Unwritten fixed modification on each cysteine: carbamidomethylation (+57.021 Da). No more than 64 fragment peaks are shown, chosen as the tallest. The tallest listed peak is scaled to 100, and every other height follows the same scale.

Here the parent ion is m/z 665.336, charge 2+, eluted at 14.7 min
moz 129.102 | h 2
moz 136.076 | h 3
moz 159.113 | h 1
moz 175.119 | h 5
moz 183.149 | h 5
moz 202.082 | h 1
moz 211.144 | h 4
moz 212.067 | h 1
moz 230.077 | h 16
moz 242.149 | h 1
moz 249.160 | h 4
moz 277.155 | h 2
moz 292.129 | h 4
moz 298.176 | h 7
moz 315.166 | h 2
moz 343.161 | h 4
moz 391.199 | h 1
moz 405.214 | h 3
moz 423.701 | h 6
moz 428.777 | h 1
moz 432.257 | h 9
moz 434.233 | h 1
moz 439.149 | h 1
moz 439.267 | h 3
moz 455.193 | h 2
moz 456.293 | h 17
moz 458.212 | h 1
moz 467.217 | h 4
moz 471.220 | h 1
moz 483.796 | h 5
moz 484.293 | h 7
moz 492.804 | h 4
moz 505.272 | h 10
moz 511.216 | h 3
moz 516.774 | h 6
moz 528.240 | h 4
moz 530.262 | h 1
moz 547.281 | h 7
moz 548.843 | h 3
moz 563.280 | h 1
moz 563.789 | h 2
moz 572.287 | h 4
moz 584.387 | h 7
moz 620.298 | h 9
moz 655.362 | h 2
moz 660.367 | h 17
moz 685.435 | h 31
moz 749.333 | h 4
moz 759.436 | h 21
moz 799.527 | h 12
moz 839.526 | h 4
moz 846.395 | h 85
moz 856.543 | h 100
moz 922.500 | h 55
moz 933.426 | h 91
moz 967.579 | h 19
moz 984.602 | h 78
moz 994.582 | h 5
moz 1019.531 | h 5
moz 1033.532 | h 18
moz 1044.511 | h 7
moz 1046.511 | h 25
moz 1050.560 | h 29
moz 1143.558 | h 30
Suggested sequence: SVPLSPEDASATR
How sure: 0.99
Other candidates: n/a
Mods: none | Calculated mass: 1328.6572 Da | Intensity explained: 34% | Bonds covered: 8 of 12 | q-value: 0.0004 | Protein: TNase-like domain-containing protein (PPAR00522_LOCUS2987, A0A7S0YB08) | Protein positions: 115-127 | Residues whose order the peaks leave open: S1-V2, P6-E7, S10-T12
Peak labels: 159.113 a2, 175.119 y1, 298.176 internal-PLS, 423.701 y8 2+, 434.233 y4, 458.212 y9-H2O 2+, 467.217 y9 2+, 505.272 y5, 563.280 y11-H2O 2+, 572.287 y11 2+, 620.298 y6, 846.395 y8, 933.426 y9, 1046.511 y10, 1143.558 y11

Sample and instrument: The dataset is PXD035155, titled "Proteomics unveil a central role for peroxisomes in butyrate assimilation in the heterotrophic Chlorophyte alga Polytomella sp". The sample analysed here came from Polytomella sp. SAG 198.80. Sample conditions: strain: SAG 198.80; material: cells; medium: HAP medium with acetate (1 gC/L); time: exponential growth phase. Peptides were generated by digestion with trypsin. Tandem mass spectra were obtained on Q Exactive HF.